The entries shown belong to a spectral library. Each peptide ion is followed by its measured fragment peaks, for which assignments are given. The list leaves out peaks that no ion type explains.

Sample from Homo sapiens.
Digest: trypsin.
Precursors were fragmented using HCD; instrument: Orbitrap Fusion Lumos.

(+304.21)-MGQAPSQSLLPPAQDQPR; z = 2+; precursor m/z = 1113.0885
(175.119 4) (y1)
(255.145 2) (y2-NH3)
(272.171 7) (y2)
(305.214 4) (intact tag)
(382.219 4) (y3-H2O)
(383.204 2) (y3-NH3)
(400.230 35) (y3)
(408.260 5) (a1)
(436.255 16) (b1)
(493.276 8) (b2)
(509.234 4) (PPAQD internal)
(515.256 4) (y4)
(593.340 8) (a3)
(621.335 40) (b3)
(626.351 2) (PSQSLL internal)
(637.292 4) (PPAQDQ internal)
(643.315 3) (y5)
(664.377 9) (a4)
(692.372 48) (b4)
(714.351 2) (y6)
(811.405 11) (y7)
(876.456 3) (b6)
(890.448 3) (y8-H2O)
(891.432 13) (y8-NH3)
(908.458 100) (y8)
(976.519 2) (a7)
(1004.515 9) (b7)
(1021.541 12) (y9)
(1073.536 3) (b8-H2O)
(1091.547 11) (b8)
(1104.574 6) (parent-NH3 2+)
(1134.623 7) (y10)
(1176.636 4) (a9)
(1186.622 6) (b9-H2O)
(1204.631 21) (b9)
(1221.659 12) (y11)
(1289.719 4) (a10)
(1299.709 2) (b10-H2O)
(1300.685 2) (b10-NH3)
(1317.716 31) (b10)
(1332.694 2) (y12-NH3)
(1349.718 2) (y12)
(1436.754 3) (y13)
(1533.802 43) (y14)
(1604.841 11) (y15)
(1732.894 2) (y16)
(1789.919 7) (y17)
Probability correct: 99%